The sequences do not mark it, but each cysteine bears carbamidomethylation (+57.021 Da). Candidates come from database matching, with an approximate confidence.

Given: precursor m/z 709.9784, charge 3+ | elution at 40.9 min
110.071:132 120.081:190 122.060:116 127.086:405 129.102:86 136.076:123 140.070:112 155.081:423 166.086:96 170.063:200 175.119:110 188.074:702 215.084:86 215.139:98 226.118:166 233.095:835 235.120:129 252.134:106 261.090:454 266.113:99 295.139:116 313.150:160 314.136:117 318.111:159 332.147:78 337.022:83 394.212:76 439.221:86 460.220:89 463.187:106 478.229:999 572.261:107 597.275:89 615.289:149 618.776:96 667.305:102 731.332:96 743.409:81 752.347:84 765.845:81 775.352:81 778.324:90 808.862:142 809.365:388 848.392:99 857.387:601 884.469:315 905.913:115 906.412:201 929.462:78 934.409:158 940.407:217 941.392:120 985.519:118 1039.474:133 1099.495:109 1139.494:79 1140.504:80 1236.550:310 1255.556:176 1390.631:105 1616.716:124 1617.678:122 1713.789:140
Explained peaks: 110.07 (immonium H) | 120.08 (immonium F) | 127.09 (GP-CO internal) | 136.08 (immonium Y) | 155.08 (GP internal) | 166.09 (y1) | 226.12 (PGA internal) | 233.10 (a2) | 235.12 (HP internal) | 252.13 (GPP internal) | 261.09 (b2) | 313.15 (PGAS internal) | 318.11 (b3) | 332.15 (GHH internal) | 460.22 (y5-H2O) | 463.19 (MGHH internal) | 478.23 (y5) | 597.28 (y6-H2O) | 615.29 (y6) | 752.35 (y7) | 808.86 (y15++) | 809.37 (y8) | 857.39 (y16++) | 905.91 (y17++) | 906.41 (y17++ 13C) | 940.41 (y9) | 1039.47 (y10) | 1255.56 (y12) | 1616.72 (y15)
Call: MEGPPPTYSEVMGHHPGASF (confidence 0.99)
Elemental formula: C94H134N24O29S2
Calculated monoisotopic mass: 2126.9190 Da
Explained intensity: 60%
Taxon: Homo sapiens
Neutral mass: 2126.913 Da
Residues the ladder does not order: M1-E2, P6-Y8, S9-E10, P16-S19

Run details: Origin (species): Homo sapiens. Method used for fragmentation: HCD.